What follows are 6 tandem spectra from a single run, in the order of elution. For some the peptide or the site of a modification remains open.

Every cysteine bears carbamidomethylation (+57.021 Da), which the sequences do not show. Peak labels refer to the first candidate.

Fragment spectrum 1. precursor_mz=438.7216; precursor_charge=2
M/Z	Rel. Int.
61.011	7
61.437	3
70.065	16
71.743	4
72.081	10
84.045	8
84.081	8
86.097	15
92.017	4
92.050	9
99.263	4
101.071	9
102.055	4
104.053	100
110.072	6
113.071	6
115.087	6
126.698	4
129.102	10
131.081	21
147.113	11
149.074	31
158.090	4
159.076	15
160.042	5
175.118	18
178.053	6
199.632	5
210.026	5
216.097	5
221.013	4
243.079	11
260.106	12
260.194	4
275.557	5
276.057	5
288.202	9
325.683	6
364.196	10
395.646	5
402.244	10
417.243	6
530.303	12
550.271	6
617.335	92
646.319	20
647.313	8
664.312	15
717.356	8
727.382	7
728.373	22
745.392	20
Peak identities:
84.045 imm(Q-NH3)
86.097 imm(L/I)
101.071 imm(Q)
104.053 imm(M)
158.090 y1-NH3
175.118 y1
216.097 internal QS
243.079 b2-NH3
260.106 b2
288.202 y2
364.196 y6-H2O++
402.244 y3
530.303 y4
617.335 y5
727.382 y6-H2O
728.373 y6-NH3
745.392 y6
Top hit: MQSQNIR
Est. probability: 98%
Mods: none; Bonds covered: 6 of 6; Neutral mass: 875.429 Da; Order not shown by the fragments: none

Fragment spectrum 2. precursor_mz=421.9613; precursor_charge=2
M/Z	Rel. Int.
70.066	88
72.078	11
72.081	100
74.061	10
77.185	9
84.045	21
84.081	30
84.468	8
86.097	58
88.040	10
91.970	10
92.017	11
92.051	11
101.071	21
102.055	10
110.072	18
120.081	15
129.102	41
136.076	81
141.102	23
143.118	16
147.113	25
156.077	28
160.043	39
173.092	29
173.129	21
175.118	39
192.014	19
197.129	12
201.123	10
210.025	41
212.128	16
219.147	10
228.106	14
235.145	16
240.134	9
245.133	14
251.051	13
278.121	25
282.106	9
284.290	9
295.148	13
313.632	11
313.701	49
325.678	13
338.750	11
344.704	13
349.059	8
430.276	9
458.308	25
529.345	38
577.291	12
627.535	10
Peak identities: no assignments
Top hit: not identified
Neutral mass: 841.908 Da

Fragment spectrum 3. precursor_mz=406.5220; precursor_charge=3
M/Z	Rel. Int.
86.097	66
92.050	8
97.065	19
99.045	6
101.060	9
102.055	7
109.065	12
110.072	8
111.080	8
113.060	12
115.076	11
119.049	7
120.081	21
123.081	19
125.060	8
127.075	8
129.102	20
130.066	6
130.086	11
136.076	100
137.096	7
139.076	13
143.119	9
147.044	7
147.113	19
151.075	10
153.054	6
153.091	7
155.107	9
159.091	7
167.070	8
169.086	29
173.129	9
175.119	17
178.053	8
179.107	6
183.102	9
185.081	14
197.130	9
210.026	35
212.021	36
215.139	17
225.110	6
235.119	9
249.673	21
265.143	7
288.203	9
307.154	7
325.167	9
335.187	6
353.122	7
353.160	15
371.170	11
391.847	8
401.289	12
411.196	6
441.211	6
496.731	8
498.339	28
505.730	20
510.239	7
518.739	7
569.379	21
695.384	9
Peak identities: no assignments
Top hit: no reliable match
Neutral mass: 1216.544 Da

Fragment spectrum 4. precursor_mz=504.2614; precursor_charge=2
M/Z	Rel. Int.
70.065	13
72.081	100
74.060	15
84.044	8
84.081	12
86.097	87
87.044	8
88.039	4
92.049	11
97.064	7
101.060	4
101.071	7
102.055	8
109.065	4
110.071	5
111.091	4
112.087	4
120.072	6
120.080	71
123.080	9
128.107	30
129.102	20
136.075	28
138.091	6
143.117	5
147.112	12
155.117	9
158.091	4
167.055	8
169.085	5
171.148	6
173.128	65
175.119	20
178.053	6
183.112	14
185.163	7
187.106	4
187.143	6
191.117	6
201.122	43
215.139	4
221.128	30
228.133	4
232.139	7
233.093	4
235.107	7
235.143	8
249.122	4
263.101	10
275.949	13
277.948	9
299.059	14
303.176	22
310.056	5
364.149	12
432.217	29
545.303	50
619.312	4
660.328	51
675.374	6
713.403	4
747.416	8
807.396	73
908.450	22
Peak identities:
72.081 imm(V)
74.060 imm(T)
84.044 imm(E-H2O)
86.097 imm(L/I)
88.039 imm(D)
102.055 imm(E)
112.087 imm(R-NH3)
120.080 imm(F)
158.091 y1-NH3
173.128 a2
175.119 y1
183.112 b2-H2O
201.122 b2
221.128 internal TF-CO
232.139 y2
235.107 internal FD-CO
249.122 internal TF
263.101 internal FD
303.176 y3
364.149 internal TFD
432.217 y4
545.303 y5
660.328 y6
807.396 y7
908.450 y8
Top hit: VTFDIEAGR
Est. probability: 99%
Mods: none; Bonds covered: 8 of 8; Neutral mass: 1006.508 Da; Order not shown by the fragments: none

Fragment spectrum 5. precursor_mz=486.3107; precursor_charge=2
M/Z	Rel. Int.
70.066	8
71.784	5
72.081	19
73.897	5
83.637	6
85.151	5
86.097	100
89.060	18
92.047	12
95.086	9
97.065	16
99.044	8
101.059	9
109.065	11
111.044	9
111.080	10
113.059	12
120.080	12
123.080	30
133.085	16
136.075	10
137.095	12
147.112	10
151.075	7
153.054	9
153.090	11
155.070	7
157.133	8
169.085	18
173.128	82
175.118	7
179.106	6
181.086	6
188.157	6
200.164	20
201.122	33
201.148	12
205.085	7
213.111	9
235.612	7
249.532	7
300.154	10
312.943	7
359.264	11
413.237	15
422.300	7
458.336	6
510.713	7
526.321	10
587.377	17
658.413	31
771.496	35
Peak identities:
72.081 imm(V)
86.097 imm(L/I)
147.112 y1
173.128 a2
201.122 b2
300.154 internal AEV
359.264 y3
413.237 internal IAEV
458.336 y4
587.377 y5
658.413 y6
771.496 y7
Top hit: SLIAEVLVK
Est. probability: 90%
Mods: none; Bonds covered: 6 of 8; Neutral mass: 970.607 Da; Order not shown by the fragments: S1-L2, L7-V8

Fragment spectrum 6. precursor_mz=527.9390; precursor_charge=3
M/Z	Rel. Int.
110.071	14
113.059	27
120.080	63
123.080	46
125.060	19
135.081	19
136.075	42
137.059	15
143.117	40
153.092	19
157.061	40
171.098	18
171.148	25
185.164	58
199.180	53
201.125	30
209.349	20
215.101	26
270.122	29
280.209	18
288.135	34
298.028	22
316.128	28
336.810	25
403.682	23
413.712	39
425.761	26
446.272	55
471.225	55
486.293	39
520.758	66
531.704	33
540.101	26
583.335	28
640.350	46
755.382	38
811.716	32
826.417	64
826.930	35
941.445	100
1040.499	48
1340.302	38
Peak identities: no assignments
Top hit: unidentified
Neutral mass: 1580.795 Da

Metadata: Recorded for this sample: organism: bacterioplankton community (unclassified bacteria); material: seawater, 0.2-3 µm filter fraction (free-living bacteria); setting: coastal North Sea, 1 m depth, spring phytoplankton bloom; time: sampling day 7; time of day: 9 pm (late); fraction: gel slice 20. For digestion, trypsin was used. Note that the data were acquired on Q Exactive with HCD fragmentation.